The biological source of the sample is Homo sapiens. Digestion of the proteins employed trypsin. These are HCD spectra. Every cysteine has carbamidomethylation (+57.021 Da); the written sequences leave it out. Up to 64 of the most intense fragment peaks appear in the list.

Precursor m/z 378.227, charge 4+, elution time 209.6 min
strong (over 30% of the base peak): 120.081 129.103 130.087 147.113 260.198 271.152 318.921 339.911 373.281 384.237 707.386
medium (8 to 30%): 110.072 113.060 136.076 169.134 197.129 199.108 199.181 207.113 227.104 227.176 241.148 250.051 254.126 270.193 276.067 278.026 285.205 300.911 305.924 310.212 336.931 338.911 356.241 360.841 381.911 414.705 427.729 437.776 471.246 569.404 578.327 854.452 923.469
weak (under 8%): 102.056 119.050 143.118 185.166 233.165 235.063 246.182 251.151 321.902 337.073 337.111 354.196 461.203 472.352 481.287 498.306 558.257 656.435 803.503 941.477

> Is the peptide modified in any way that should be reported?
Nope.

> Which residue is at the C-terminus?
It is lysine (K).

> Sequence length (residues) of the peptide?
A total of 13 residues.

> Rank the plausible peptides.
{"NRLPPEFSPVIIK": 0.99}

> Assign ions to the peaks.
147.113: y1, 260.198: y2, 373.281: y3, 472.352: y4, 569.404: y5, 285.205: y5 2+, 656.435: y6, 803.503: y7, 271.152: b2, 384.237: b3, 481.287: b4, 241.148: b4 2+, 707.386: b6, 354.196: b6 2+, 854.452: b7, 427.729: b7 2+, 941.477: b8, 471.246: b8 2+, 129.103: y1-H2O, 130.087: y1-NH3, 254.126: b2-NH3, 923.469: b8-H2O, 356.241: a3, 169.134: internal-PV-CO, 197.129: internal-PV, 199.108: internal-PE-CO, 199.181: internal-II-CO, 227.104: internal-PE, 227.176: internal-II, 270.193: internal-RL, 310.212: internal-PVI, 461.203: internal-PEFS, 558.257: internal-PPEFS, 102.056: E immonium, 120.081: F immonium

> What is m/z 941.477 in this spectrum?
m/z 941.477 = b8; the first 8 residues (NRLPPEFS), charge 1+.

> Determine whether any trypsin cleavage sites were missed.
The count is 1, after R2.